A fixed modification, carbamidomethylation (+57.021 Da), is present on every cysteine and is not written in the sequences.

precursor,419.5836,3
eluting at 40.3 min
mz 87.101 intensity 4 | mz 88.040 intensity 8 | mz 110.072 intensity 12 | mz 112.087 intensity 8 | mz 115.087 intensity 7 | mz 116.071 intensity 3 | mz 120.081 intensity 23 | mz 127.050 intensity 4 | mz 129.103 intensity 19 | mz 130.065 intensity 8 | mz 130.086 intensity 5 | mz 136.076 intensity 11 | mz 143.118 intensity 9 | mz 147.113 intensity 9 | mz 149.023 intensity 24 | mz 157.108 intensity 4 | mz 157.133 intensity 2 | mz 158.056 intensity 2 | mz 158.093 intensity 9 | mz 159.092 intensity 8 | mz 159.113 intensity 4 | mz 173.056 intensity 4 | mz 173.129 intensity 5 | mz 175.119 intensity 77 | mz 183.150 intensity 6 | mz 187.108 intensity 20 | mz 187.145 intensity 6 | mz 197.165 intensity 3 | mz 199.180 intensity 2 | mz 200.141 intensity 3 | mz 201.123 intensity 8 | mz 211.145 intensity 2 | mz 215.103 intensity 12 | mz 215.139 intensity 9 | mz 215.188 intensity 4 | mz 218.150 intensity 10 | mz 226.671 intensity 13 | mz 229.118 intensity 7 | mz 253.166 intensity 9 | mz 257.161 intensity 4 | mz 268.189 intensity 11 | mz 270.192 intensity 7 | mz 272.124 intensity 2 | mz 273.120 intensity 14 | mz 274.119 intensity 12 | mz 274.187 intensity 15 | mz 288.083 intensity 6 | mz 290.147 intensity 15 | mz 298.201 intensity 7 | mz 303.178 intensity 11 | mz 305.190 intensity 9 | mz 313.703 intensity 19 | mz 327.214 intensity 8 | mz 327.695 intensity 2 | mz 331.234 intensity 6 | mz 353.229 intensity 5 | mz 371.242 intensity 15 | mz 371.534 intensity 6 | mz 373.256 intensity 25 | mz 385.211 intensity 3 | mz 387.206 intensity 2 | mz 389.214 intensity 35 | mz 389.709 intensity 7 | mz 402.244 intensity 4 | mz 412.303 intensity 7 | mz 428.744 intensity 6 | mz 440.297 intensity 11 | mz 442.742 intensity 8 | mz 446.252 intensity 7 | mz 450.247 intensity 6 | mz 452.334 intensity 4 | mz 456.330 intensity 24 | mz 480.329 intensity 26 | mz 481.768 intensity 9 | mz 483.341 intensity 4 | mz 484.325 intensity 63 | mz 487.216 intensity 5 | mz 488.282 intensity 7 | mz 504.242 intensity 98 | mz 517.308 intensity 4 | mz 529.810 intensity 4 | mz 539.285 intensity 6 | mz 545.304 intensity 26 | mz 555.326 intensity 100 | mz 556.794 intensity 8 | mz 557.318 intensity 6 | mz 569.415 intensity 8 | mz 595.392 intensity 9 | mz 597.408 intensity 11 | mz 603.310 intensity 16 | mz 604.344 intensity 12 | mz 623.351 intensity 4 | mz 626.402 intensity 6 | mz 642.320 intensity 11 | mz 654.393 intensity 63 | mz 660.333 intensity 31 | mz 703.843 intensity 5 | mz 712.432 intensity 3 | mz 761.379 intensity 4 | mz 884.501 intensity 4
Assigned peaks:
175.119 → y1 +R
274.187 → y2 +V
373.256 → y3 +V
488.282 → y4 +D
545.304 → y5 +G
660.333 → y6 +D
387.206 → y7^2 +L
270.192 → b2 +RI
371.242 → b3 +T
484.325 → b4 +L
597.408 → b5 +L
712.432 → b6 +D
442.742 → b8^2 +GD
157.108 → y1-H2O
158.093 → y1-NH3
257.161 → y2-NH3
642.320 → y6-H2O
253.166 → b2-NH3
353.229 → b3-H2O
456.330 → a4
569.415 → a5
272.124 → int GDV
288.083 → int DGD
88.040 → imm. D
112.087 → imm. R-NH3
Candidate: RITLLDGDVVR
Confidence in the match: 99%
Modified residues: none | Chemical formula: C54H97N17O17 | Calculated monoisotopic mass: 1255.7248 Da | Precursor mass error: +3.3 ppm | Share of listed intensity explained: 31% | Bonds covered: 9 of 10 | Source protein: adenylyl-sulfate kinase (cysC, Q0RNY1) | Residues: 495-505 | Organism: Frankia alni | Measured neutral mass: 1255.729 Da

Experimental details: Species sampled: Frankia alni ACN14a. Sample details: strain: ACN14a. enzyme=trypsin. What were the spectra measured on? Q Exactive.